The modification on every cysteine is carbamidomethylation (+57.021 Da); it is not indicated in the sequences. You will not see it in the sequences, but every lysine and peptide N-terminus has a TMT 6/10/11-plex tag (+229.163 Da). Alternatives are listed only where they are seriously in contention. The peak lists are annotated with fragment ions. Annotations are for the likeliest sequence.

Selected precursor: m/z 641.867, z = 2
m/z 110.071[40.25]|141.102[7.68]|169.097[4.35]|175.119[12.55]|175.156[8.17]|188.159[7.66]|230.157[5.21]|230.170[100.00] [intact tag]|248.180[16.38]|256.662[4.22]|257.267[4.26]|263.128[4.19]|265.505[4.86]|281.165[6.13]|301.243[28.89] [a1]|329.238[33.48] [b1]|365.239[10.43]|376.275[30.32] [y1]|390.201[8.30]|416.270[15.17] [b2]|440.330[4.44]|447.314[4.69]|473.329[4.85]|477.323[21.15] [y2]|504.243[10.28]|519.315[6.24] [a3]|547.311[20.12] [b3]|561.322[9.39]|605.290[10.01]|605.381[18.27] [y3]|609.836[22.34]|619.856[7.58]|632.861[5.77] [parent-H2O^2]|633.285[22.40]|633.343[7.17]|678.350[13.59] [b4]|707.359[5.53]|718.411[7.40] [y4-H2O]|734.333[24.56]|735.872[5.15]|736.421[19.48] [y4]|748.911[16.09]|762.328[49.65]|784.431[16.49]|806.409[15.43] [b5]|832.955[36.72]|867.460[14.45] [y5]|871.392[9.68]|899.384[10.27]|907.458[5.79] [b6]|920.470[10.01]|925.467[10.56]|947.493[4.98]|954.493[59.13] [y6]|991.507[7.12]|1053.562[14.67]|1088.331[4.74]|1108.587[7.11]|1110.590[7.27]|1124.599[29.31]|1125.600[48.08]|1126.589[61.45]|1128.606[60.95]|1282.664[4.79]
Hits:
* VSMMQTK (0.99)
Mods: only the fixed ones
Formula: C49[13C]8H101N11[15N]2O15S2
Intensity explained: 37%
Cleavages seen: 6 of 6
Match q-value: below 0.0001
Protein: Serpin domain-containing protein (SERPIND1, A0ABI8AET7)
Position in protein: 320-326
Taxon: Felis catus
Observed mass: 1281.719 Da
Order taken from the database: none

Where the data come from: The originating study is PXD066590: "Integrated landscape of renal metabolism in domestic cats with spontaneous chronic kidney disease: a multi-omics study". The sample analysed here came from Felis catus. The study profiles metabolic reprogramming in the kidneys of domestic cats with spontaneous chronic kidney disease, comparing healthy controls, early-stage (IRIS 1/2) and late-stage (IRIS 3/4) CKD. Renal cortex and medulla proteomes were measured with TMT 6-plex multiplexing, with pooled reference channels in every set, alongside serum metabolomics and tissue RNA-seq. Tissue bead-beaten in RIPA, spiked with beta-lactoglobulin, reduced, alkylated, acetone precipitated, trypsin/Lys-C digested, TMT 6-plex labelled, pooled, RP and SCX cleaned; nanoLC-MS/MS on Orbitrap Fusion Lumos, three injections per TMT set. Conditions of this sample: material: kidney medulla. The proteins underwent trypsin digestion. The data come from Orbitrap Fusion Lumos.